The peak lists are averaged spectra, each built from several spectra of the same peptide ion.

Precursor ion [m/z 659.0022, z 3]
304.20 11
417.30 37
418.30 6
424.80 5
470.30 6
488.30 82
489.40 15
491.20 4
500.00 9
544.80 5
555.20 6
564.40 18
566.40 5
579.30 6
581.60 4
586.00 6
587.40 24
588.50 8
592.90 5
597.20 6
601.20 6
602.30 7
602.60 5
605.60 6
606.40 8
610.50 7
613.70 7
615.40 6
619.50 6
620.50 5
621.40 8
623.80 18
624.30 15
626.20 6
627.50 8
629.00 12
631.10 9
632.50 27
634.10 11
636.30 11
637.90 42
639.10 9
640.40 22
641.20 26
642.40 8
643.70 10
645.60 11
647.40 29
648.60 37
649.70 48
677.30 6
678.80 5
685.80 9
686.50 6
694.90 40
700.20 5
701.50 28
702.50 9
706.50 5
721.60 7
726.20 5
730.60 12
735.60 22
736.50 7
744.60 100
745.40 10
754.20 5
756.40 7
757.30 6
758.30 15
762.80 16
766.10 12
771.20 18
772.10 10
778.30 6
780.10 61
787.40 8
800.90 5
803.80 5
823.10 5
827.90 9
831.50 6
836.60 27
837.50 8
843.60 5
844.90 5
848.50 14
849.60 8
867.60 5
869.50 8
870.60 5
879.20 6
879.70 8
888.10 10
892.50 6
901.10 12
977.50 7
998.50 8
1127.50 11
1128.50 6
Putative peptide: VTFAHAELEEFNVAIER
Chance of being right: 0.99
Competing matches: none found
Mods: none
Calculated monoisotopic mass: 1973.9847 Da
Bonds covered: 12 of 16
Organism: Schizosaccharomyces pombe
Order not fixed by the main ion series: V1-T2, F3-A6
Identified fragments:
y2 304.20
y3 417.30
y4 488.30
y5 587.40
y6 701.50
y7 848.50
y8 977.50
y10++ 610.50
y15++ 888.10
b6 627.50
b7 756.40
b8 869.50
b9 998.50
b9++ 500.00
b10 1127.50
b10++ 564.40
b11++ 637.90
b12++ 694.90
b13++ 744.60
b14++ 780.10
b15++ 836.60
b16++ 901.10
y4-H2O 470.30
y7-NH3 831.50
b11-H2O++ 629.00
b13-H2O++ 735.60
y3 isotope 418.30
y5 isotope 588.50
y6 isotope 702.50
y7 isotope 849.60
b8 isotope 870.60
b10 isotope 1128.50

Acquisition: The sample derives from Schizosaccharomyces pombe. MS/MS fragmentation: CID. Fragment tolerance: 0.5 m/z.